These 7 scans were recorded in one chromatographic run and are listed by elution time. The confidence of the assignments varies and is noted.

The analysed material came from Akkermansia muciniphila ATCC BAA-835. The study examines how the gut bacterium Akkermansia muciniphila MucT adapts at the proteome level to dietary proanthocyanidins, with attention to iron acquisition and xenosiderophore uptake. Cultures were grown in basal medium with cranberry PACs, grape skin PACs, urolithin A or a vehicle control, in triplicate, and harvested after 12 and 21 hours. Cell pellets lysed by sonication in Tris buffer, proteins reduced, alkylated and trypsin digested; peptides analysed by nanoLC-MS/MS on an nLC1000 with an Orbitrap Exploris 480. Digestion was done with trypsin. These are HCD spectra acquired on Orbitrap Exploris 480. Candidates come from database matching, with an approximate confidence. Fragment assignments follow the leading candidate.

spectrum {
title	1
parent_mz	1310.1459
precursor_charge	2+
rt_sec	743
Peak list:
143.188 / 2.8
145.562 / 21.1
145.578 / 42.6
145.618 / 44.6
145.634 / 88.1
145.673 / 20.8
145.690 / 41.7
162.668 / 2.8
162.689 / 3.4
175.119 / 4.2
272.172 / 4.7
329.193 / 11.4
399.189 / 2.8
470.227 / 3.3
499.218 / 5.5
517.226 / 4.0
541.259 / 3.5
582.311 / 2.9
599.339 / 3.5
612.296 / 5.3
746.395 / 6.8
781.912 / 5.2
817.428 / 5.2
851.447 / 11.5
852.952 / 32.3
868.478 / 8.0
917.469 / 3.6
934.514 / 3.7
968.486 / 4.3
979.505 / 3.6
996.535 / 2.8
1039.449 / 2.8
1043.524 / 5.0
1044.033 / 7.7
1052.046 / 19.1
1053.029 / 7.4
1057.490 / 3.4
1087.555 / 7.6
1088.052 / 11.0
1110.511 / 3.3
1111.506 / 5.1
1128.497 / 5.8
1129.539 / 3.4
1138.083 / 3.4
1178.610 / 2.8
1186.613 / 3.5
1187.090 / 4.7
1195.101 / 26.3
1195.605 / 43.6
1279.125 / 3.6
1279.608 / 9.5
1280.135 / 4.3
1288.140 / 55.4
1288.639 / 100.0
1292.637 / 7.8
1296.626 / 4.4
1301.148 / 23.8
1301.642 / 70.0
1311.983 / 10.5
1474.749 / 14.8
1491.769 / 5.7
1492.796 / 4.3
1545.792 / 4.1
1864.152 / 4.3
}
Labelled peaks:
y1 +R: 175.119
y2 +P: 272.172
y3 +G: 329.193
y6 +GGR: 599.339
y9 +PAT: 868.478
y10 +Q: 996.535
y15: 1491.769
y15^2+: 746.395
y16^2+ +A: 781.912
y17^2+ +A: 817.428
y18^2+ +A: 852.952
y19^2+ +E: 917.469
y22^2+ +PAT: 1052.046
y23^2+ +A: 1087.555
y24^2+ +T: 1138.083
y25^2+ +N: 1195.101
b5: 517.226
b11: 1057.490
b14 +APA: 1296.626
y6-17: 582.311
y9-17: 851.447
y10-17: 979.505
y12-17: 1178.610
y15-17: 1474.749
y16-17: 1545.792
y22-17^2+: 1043.524
b5-18: 499.218
b12-18: 1110.511
b12-17: 1111.506
p-18^2+: 1301.148
p-17^2+: 1301.642
PATE internal: 399.189
PATEA internal: 470.227
PATEAA internal: 541.259
y22-17^2+ isotope: 1044.033
y23^2+ isotope: 1088.052
y25^2+ isotope: 1195.605
Best candidate: TENTAPATEAAAPAQAQQPATGGRGPR
Certainty: 0.99
Monoisotopic mass: 2618.2797 Da; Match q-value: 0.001; Cleavage: one end was not made by the enzyme; Residues whose order the peaks leave open: T1-E2, P6-T8, P13-A14, Q15-Q17, P19-T21, G22-R24

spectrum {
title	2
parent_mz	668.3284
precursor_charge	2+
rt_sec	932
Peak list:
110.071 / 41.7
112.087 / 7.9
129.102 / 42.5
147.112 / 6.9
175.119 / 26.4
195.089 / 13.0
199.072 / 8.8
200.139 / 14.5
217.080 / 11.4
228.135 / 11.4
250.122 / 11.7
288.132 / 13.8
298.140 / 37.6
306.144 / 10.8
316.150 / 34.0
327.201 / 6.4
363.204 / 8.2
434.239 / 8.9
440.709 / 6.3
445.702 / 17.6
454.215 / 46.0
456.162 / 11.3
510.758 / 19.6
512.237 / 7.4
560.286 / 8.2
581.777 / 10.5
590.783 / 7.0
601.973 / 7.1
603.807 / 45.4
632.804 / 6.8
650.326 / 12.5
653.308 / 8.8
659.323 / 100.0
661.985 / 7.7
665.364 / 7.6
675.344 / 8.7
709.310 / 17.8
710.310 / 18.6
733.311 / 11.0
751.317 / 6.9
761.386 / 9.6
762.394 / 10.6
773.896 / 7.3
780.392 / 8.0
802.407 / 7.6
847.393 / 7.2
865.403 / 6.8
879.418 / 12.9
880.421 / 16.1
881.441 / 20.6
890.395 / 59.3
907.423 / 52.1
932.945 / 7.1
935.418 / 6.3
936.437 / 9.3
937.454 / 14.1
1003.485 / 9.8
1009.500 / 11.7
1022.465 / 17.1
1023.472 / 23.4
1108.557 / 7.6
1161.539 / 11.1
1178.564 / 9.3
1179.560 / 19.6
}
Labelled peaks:
y1 +R: 175.119
y7: 907.423
y7^2+: 454.215
y8^2+ +L: 510.758
y9^2+ +V: 560.286
y10^2+ +S: 603.807
b2 +ES: 217.080
b3 +V: 316.150
b10: 1161.539
y7-17: 890.395
y7-17^2+: 445.702
y8-17: 1003.485
b2-18: 199.072
b3-18: 298.140
p-18^2+: 659.323
PSSC[+71.0371]MR internal: 733.311
Imm-R-17: 112.087
Best candidate: ESVLPSSC[+71.0371]MRR
Certainty: 0.65
Other possibilities: none of these (confidence 0.35)

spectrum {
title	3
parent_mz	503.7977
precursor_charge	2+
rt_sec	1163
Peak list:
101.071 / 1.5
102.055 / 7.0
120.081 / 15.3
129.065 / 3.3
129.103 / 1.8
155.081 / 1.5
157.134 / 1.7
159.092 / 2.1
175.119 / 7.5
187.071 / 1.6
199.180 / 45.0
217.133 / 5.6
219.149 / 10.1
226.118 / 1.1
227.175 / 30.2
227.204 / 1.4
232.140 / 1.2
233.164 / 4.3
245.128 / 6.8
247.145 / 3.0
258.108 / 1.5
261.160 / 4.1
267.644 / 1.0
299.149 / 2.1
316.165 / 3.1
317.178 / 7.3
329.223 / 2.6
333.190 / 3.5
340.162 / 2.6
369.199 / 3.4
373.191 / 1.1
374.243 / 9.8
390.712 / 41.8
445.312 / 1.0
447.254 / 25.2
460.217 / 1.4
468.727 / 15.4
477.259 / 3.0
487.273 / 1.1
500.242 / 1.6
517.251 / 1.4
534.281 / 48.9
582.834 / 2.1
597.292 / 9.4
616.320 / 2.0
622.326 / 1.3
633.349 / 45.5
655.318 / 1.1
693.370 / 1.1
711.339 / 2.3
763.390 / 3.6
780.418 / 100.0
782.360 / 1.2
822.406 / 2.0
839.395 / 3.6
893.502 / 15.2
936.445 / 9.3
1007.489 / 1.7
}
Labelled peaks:
y1 +R: 175.119
y3 +C[+71.0371]K: 477.259
y4 +G: 534.281
y4^2+: 267.644
y5 +V: 633.349
y5^2+: 317.178
y6 +F: 780.418
y6^2+: 390.712
y7 +L: 893.502
y7^2+: 447.254
b2 +IL: 227.175
b3 +F: 374.243
y4-17: 517.251
y5-17: 616.320
y6-17: 763.390
a2: 199.180
FV-28 internal: 219.149
LF-28 internal: 233.164
FV internal: 247.145
LF internal: 261.160
Imm-F: 120.081
Best candidate: ILFVGC[+71.0371]KR
Certainty: 0.75
Other possibilities: none of these (confidence 0.25)

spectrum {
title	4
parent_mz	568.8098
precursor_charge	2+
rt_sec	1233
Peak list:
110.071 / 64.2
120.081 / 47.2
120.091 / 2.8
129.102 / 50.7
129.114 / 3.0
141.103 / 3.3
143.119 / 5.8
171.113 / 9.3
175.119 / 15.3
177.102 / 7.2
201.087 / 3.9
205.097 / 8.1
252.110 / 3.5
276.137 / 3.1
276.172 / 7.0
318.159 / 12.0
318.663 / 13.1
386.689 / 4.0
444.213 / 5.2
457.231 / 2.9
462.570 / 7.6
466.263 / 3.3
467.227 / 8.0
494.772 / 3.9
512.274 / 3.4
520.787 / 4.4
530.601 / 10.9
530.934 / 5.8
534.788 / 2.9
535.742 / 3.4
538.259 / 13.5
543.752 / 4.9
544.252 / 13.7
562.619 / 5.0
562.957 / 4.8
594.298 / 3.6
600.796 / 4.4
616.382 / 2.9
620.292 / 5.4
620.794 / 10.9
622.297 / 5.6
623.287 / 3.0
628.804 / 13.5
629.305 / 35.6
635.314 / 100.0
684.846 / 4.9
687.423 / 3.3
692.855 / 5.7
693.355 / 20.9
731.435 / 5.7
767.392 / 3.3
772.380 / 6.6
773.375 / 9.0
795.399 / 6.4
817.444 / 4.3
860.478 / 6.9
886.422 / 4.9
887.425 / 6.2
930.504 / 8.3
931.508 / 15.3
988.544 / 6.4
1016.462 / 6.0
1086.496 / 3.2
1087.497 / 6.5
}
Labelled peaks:
y6: 731.435
y7 +E: 860.478
y8 +A: 931.508
y8^2+: 466.263
y9 +G: 988.544
y9^2+: 494.772
b2 +FG: 205.097
b3 +A: 276.137
y1-18: 129.102
b7-17^2+: 386.689
a2: 177.102
Imm-F: 120.081
Imm-R: 129.114
Best candidate: FGAELDRLSK picked at isotope +1
Certainty: 0.40
Other possibilities: none of these (confidence 0.60)

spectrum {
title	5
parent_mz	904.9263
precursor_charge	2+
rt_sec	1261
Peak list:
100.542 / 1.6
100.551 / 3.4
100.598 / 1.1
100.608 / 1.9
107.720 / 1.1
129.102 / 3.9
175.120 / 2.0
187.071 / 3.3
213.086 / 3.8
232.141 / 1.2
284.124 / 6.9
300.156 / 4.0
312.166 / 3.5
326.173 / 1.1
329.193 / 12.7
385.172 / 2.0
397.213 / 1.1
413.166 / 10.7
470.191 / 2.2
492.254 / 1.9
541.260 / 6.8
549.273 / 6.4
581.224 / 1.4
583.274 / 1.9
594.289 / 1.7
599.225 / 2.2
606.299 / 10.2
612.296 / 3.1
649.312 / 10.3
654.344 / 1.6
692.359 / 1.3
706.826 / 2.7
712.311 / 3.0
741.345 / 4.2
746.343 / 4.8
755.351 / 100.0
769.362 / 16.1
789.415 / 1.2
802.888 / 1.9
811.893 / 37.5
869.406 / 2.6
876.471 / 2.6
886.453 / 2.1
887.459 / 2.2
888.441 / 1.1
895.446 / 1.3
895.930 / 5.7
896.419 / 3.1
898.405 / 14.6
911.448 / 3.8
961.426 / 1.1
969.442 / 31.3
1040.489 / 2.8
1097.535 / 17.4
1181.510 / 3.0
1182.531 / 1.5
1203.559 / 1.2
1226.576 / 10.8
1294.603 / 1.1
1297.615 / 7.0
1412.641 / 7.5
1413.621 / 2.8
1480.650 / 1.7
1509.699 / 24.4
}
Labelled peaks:
y1 +R: 175.120
y2 +G: 232.141
y3 +P: 329.193
y4 +Y: 492.254
y5 +G: 549.273
y6 +G: 606.299
y7 +Y: 769.362
y8 +E: 898.405
y9 +A: 969.442
y10 +K: 1097.535
y11 +E: 1226.576
y12 +A: 1297.615
y12^2+: 649.312
y13 +D: 1412.641
y13^2+: 706.826
y14 +P: 1509.699
y14^2+: 755.351
y15^2+ +I: 811.893
y16^2+ +D: 869.406
b2 +AD: 187.071
b3 +I: 300.156
b6 +PDA: 583.274
b7 +E: 712.311
b9 +KA: 911.448
b10 +E: 1040.489
b11 +Y: 1203.559
b14 +GGY: 1480.650
y3-17: 312.166
y14-18^2+: 746.343
y15-18^2+: 802.888
p-17^2+: 896.419
PD internal: 213.086
PDA internal: 284.124
DIP internal: 326.173
PDAE internal: 413.166
PDAEK internal: 541.260
PDAEKA internal: 612.296
Best candidate: ADIPDAEKAEYGGYPGR
Certainty: 0.99
Monoisotopic mass: 1807.8377 Da; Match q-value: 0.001; Cleavage: one end was not made by the enzyme; Residues whose order the peaks leave open: none

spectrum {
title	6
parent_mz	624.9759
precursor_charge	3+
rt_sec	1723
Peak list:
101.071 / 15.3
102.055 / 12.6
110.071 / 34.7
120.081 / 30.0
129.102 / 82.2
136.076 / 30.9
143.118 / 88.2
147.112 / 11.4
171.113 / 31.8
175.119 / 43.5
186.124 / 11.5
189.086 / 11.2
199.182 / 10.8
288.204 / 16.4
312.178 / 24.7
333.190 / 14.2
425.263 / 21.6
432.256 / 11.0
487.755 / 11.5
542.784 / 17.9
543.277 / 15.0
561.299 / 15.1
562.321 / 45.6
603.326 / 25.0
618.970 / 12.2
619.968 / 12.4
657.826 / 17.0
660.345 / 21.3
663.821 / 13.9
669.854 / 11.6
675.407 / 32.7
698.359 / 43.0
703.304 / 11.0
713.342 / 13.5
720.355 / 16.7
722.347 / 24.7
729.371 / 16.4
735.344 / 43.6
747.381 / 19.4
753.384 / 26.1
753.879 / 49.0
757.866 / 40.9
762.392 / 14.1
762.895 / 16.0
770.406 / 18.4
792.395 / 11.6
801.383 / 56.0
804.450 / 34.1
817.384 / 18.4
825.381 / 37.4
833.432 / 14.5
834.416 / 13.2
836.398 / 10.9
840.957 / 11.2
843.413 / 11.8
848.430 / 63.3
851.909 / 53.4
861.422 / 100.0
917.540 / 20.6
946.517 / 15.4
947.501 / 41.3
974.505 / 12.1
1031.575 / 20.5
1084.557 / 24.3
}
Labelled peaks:
y1 +R: 175.119
y3 +SA: 333.190
y4 +V: 432.256
y5 +E: 561.299
y6 +C[+71.0371]: 735.344
y7 +L: 848.430
y8 +V: 947.501
y9 +H: 1084.557
y9^2+: 542.784
y11^2+ +TE: 657.826
y12^2+ +E: 722.347
y13^2+ +A: 757.866
y14^2+ +S: 801.383
y15^2+ +T: 851.909
b2 +GL: 171.113
y12-18^2+: 713.342
a2: 143.118
p-18^3+: 618.970
Imm-E: 102.055
Imm-H: 110.071
Best candidate: GLTSAETEHVLC[+71.0371]EVSAR
Certainty: 0.90
Monoisotopic mass: 1871.9047 Da; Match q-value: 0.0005; Residues whose order the peaks leave open: G1-L2, T7-E8, S15-A16

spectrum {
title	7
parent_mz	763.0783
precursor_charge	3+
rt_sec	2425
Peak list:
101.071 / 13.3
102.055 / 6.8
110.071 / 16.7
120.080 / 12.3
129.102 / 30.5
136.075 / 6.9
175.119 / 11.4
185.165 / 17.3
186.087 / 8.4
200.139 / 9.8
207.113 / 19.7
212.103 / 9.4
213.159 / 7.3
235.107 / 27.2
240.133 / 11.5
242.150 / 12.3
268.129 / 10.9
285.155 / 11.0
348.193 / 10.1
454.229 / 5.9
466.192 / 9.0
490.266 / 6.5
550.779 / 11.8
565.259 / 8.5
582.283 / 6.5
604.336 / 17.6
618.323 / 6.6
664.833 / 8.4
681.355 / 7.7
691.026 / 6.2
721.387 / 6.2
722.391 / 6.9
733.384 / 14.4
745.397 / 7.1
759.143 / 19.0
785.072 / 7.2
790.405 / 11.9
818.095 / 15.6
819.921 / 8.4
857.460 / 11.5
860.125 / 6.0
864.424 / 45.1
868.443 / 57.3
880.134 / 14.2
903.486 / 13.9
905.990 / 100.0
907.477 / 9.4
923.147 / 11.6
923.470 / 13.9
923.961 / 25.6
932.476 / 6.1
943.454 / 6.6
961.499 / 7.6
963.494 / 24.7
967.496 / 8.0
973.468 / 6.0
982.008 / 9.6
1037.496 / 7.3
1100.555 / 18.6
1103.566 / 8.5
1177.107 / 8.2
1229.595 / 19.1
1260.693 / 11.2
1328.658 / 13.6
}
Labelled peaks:
y1 +R: 175.119
y7: 790.405
y8 +I: 903.486
y11 +PFL: 1260.693
y15^2+: 857.460
y16^2+ +P: 905.990
b2 +SF: 235.107
b3 +I: 348.193
y17-17^2+: 961.499
a2: 207.113
PLEN internal: 454.229
Imm-Q: 101.071
Imm-E: 102.055
Imm-F: 120.080
Best candidate: SFIQPPLENPFLISEAEAKR picked at isotope +1
Certainty: 0.90
Monoisotopic mass: 2285.2056 Da; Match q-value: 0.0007; Residues whose order the peaks leave open: S1-F2, P6-N9, P10-L12, S14-K19